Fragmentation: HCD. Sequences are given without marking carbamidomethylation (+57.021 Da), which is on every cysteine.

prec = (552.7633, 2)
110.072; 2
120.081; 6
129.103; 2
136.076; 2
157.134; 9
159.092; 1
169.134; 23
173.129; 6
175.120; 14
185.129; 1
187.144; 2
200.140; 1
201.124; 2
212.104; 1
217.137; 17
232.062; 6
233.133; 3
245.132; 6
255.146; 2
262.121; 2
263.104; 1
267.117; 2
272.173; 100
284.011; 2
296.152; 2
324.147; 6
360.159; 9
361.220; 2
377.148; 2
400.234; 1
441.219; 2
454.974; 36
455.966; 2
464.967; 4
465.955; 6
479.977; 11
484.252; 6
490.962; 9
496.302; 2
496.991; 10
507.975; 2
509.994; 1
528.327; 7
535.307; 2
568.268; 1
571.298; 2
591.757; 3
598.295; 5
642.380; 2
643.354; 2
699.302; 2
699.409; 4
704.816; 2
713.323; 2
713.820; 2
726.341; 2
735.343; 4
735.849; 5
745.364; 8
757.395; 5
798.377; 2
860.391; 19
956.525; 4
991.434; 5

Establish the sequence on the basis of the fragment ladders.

With m/z 552.7633 and charge 2+, the precursor has a neutral mass of 1103.512 Da.

y series read C-terminus first; origin at water plus a proton (19.018):
y1 175.120: +156.102 = R
y2 272.173: +97.053 = P
y4 484.252: +212.079 = a gap (could be D + P, in either order)
y5 598.295: +114.043 = N
y6 745.364: +147.069 = F
y7 860.391: +115.027 = D
y8 991.434: +131.043 = M
From the final y ion to the full peptide (MH+): 113.09 = L/I

The b ladder begins at 1.007 (a proton) and is read from the N-terminus:
b2 245.132: +244.125 = a gap (could be F + P, or L/I + M, in either order)
b3 360.159: +115.027 = D

That gives LMDFN<212.079>PR; these steps do not settle the rest. Read L as L or I.

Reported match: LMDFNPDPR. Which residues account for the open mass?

PD weighs 212.080, for the gap of 212.079.
Calculated mass 1103.507 Da; observed 1103.512 Da.

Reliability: firm
Peak identities:
| m/z | ion |
|---|---|
| 120.081 | Imm-F |
| 175.120 | y1 |
| 212.104 | internal-NP |
| 217.137 | a2 |
| 245.132 | b2 |
| 255.146 | y2-NH3 |
| 262.121 | internal-FN |
| 263.104 | internal-DF |
| 272.173 | y2 |
| 360.159 | b3 |
| 377.148 | internal-DFN |
| 484.252 | y4 |
| 598.295 | y5 |
| 745.364 | y6 |
| 860.391 | y7 |
| 991.434 | y8 |